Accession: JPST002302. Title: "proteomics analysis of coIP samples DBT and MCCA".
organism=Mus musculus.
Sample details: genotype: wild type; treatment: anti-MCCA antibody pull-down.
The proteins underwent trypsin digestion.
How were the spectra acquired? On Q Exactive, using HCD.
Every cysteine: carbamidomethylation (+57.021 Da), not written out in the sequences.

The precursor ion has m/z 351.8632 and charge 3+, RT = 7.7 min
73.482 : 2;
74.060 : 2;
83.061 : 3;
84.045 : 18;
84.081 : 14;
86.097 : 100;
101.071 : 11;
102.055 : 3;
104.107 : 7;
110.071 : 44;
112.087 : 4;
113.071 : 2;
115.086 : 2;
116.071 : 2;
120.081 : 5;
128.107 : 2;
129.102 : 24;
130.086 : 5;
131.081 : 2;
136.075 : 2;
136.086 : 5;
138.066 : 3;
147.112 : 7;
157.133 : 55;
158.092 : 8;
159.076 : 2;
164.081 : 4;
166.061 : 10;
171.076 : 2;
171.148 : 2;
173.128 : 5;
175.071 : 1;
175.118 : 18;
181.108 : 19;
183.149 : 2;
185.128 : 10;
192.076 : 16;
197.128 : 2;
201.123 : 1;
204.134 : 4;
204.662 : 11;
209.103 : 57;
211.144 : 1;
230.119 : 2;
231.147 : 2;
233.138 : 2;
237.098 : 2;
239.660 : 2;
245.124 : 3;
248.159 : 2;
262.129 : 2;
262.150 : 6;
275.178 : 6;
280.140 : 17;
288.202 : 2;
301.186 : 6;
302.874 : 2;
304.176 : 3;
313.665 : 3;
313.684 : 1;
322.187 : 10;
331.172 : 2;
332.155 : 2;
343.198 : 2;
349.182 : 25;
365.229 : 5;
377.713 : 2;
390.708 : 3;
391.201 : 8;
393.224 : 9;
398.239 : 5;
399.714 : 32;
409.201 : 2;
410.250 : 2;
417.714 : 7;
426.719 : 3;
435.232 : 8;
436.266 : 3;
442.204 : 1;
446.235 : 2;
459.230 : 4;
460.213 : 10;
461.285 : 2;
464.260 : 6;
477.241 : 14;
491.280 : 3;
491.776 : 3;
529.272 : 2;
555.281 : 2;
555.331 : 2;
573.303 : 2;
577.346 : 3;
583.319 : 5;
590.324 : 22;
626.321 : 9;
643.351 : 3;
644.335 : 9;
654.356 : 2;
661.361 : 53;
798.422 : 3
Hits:
* ALAHALQSSR, confident, 99%
Chemical formula: C44H76N16O14
Matched intensity: 72%
Cleavages seen: 9 of 9
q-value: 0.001
Neutral mass: 1052.568 Da
Peptide ends: one end was not made by the enzyme
Fragment assignments: 84.05 is imm. Q-NH3, 86.10 is imm. L/I, 101.07 is imm. Q, 110.07 is imm. H, 112.09 is imm. R-NH3, 157.13 is a2, 158.09 is y1-NH3, 175.07 is SS internal, 175.12 is y1, 181.11 is AH-CO internal, 185.13 is b2, 209.10 is AH internal, 230.12 is y4-H2O²⁺, 245.12 is y2-NH3, 262.15 is y2, 280.14 is AHA internal, 322.19 is LAH internal, 331.17 is y3-H2O, 332.16 is y3-NH3, 349.18 is y3, 365.23 is a4, 390.71 is y7-H2O²⁺, 391.20 is y7-NH3²⁺, 393.22 is b4, 399.71 is y7²⁺, 426.72 is y8-NH3²⁺, 435.23 is y8²⁺, 436.27 is a5, 459.23 is y4-H2O, 460.21 is y4-NH3, 464.26 is b5, 477.24 is y4, 491.78 is y9²⁺, 573.30 is y5-NH3, 577.35 is b6, 590.32 is y5, 643.35 is y6-H2O, 644.34 is y6-NH3, 661.36 is y6, 798.42 is y7